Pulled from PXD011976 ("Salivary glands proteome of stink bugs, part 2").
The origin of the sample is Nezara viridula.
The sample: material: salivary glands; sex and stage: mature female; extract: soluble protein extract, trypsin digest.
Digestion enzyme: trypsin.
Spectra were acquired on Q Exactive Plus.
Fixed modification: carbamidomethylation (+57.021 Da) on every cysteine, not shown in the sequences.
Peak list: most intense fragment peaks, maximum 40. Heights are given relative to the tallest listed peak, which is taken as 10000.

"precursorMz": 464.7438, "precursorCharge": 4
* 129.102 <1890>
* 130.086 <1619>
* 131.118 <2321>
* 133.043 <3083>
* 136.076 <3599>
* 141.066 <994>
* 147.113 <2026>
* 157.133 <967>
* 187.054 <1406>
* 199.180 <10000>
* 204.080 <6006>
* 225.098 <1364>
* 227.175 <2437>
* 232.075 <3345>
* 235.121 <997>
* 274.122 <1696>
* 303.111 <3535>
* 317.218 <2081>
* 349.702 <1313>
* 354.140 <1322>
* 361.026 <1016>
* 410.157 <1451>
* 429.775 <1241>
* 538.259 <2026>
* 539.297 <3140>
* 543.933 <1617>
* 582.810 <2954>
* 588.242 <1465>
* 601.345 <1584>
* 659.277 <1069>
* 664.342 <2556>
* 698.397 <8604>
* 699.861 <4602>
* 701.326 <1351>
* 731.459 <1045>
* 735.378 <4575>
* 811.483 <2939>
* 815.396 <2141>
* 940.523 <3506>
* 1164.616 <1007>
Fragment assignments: 147.113 = y1 +K, 317.218 = y3 +GI, 601.345 = y5 +HF, 698.397 = y6 +P, 349.702 = y6^2, 811.483 = y7 +L, 940.523 = y8 +E, 539.297 = y9^2 +H, 1164.616 = y10 +S, 582.810 = y10^2, 664.342 = y11^2 +Y, 699.861 = y12^2 +A, 735.378 = y13^2 +A, 815.396 = y14^2 +C, 543.933 = y14^3, 227.175 = b2 +IL, 129.102 = y1-18, 130.086 = y1-17, 199.180 = a2, 204.080 = CA-28 internal, 225.098 = SH internal, 232.075 = CA internal, 235.121 = PH internal, 274.122 = LC internal, 303.111 = CAA internal, 354.140 = SHE internal, 133.043 = C(cam) immonium, 136.076 = Y immonium
Peptide matches:
  ILCAAYSHELPHFGIK (prob. 99%)
Modified residues: only the fixed ones | Precursor error: +0.5 ppm | Protein match: Large ribosomal subunit protein uL18 (NEZAVI_LOCUS10697, A0A9P0HGZ5) | Observed mass: 1854.946 Da | Residues whose order the peaks leave open: H12-F13, G14-I15